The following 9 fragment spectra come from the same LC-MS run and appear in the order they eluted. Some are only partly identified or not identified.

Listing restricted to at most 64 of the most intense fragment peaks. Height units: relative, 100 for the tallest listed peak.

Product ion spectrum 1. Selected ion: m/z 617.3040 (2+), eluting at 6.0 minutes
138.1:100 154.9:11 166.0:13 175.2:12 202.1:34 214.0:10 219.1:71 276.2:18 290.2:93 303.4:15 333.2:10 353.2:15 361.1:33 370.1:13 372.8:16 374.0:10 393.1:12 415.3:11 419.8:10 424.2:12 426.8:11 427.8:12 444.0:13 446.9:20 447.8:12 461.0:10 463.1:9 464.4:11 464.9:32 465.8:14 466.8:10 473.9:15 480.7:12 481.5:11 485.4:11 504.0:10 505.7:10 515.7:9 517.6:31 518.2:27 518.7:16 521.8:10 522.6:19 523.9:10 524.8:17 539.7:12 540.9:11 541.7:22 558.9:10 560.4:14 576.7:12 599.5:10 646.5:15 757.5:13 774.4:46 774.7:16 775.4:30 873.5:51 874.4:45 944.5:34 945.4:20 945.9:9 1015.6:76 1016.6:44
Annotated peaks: nothing assigned
Top candidate: not identified

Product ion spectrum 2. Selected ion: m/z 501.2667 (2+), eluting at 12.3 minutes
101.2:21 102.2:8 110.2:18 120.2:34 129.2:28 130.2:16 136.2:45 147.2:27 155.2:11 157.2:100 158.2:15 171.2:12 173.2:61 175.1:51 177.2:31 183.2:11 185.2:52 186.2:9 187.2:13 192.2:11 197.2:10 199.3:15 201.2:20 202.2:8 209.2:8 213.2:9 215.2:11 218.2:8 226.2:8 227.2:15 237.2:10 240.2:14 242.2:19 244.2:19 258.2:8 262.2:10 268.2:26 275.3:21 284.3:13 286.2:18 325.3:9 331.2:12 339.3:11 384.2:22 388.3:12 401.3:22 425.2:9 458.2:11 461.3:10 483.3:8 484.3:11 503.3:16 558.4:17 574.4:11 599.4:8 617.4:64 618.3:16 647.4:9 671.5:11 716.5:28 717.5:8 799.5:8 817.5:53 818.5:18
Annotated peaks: 175.1: y1, 401.3: y3, 617.4: y5, 716.5: y6, 817.5: y7, 185.2: b2, 286.2: b3, 384.2: y3-NH3, 484.3: y4-H2O, 599.4: y5-H2O, 268.2: b3-H2O, 157.2: a2, 258.2: a3, 618.3: y5 iso1, 717.5: y6 iso1, 818.5: y7 iso1
Top candidate: ALTVDTPER - 85%

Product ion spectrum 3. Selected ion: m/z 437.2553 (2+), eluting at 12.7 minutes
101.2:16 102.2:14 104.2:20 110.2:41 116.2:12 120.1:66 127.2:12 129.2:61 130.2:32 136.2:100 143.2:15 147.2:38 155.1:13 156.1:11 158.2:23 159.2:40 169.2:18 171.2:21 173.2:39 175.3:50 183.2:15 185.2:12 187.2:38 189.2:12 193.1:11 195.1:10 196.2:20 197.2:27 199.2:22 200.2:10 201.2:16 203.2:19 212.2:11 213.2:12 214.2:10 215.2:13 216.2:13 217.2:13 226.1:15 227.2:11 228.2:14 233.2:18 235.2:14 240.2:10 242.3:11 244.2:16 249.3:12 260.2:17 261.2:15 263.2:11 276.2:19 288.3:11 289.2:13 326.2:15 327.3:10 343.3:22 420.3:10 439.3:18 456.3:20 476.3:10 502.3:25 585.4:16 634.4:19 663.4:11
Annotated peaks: nothing assigned
Top candidate: unknown

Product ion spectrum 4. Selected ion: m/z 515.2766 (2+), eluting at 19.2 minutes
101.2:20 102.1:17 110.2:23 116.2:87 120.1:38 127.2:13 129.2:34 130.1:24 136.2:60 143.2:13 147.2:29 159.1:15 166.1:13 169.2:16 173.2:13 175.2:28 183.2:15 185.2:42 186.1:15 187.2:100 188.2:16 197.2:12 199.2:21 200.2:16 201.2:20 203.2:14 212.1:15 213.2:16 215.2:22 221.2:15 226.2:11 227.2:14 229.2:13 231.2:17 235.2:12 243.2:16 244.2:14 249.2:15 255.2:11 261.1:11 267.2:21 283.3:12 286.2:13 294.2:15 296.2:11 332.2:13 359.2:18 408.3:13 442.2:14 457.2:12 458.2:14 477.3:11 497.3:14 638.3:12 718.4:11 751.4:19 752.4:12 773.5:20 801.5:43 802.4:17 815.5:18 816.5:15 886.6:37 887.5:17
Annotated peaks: nothing assigned
Top candidate: no confident match

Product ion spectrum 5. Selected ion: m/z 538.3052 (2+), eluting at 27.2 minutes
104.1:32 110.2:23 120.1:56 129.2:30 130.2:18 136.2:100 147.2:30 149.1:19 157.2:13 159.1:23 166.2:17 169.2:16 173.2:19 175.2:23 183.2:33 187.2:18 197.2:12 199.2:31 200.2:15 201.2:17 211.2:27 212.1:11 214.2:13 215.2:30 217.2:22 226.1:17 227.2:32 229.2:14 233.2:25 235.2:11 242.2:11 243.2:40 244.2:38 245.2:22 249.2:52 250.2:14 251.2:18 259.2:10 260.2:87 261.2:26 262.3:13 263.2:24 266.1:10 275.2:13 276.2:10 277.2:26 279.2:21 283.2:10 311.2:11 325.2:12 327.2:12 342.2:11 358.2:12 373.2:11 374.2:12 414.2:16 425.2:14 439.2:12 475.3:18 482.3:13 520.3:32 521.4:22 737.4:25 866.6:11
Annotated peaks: 147.2: y1, 260.2: y2, 520.3: y4, 243.2: b2, 342.2: b3, 129.2: y1-H2O, 242.2: y2-H2O, 215.2: a2, 136.2: imm Y
Top candidate: IEVVDPYIK - 75%

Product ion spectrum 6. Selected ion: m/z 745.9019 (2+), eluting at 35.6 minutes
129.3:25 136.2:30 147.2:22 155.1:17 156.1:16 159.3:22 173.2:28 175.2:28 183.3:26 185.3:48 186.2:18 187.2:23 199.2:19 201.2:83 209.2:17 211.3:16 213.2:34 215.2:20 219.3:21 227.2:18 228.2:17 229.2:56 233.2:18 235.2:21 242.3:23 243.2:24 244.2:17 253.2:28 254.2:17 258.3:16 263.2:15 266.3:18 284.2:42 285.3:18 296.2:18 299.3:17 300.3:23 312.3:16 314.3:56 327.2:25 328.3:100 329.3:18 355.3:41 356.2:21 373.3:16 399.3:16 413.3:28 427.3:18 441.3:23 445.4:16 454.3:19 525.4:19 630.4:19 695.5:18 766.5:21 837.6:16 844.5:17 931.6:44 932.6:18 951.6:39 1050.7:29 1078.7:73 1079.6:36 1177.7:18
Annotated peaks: 175.2: y1, 445.4: y4, 630.4: y6, 844.5: y8, 931.6: y9, 1078.7: y10, 1177.7: y11, 201.2: b2, 314.3: b3, 413.3: b4, 427.3: y4-H2O, 183.3: b2-H2O, 296.2: b3-H2O, 173.2: a2, 932.6: y9 iso1, 1079.6: y10 iso1
Top candidate: EALVFSTINAGVNR - 99%

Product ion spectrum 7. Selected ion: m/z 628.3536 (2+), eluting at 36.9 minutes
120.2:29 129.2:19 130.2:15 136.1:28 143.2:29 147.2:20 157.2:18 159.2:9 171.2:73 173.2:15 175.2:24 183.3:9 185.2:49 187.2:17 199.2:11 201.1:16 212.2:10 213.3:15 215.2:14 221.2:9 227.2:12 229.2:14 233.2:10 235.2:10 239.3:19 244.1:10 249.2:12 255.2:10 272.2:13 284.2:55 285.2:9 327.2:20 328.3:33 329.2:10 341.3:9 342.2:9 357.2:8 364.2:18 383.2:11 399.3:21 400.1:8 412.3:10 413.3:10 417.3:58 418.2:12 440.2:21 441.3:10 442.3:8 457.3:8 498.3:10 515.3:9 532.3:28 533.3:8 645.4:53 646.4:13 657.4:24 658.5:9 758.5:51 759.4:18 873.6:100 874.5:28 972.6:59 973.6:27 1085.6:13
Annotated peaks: nothing assigned
Top candidate: no confident match

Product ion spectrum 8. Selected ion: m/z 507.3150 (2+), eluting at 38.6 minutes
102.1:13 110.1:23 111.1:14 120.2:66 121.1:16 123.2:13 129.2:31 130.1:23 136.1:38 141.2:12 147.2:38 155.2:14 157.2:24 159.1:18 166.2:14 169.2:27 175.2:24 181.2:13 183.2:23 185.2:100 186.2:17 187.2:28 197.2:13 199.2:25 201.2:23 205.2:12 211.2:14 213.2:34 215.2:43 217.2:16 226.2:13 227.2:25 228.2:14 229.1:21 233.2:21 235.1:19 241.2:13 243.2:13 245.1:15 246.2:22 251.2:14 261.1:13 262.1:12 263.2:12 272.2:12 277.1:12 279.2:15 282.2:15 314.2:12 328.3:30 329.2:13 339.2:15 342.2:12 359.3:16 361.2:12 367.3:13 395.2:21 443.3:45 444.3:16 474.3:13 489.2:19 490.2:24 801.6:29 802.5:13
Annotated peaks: 147.2: y1, 246.2: y2, 359.3: y3, 474.3: y4, 801.6: y7, 213.2: b2, 328.3: b3, 129.2: y1-H2O, 185.2: a2, 802.5: y7 iso1
Top candidate: IVDVIDIVK - 90%

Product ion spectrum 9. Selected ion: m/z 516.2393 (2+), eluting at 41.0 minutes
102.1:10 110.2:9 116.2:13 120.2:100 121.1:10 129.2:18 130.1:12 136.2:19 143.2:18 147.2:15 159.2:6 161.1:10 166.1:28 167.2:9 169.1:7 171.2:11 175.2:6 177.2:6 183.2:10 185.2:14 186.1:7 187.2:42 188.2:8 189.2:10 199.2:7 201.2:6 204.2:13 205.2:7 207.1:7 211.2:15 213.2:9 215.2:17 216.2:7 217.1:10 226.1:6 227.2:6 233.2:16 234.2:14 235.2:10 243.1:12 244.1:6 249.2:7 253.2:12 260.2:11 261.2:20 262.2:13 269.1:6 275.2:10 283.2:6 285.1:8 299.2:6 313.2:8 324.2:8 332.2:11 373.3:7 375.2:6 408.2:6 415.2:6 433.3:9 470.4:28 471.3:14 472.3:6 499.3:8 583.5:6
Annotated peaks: nothing assigned
Top candidate: no reliable match

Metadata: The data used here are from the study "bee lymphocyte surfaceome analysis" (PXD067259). Sample from Apis mellifera. Sample details: material: hemocytes; extract: cell-surface tryptic shaving peptides. Cleaved with trypsin. Instrument used: Orbitrap Exploris 240. Fragmentation used: HCD. Low-resolution MS/MS; allow 0.5 m/z on fragment masses.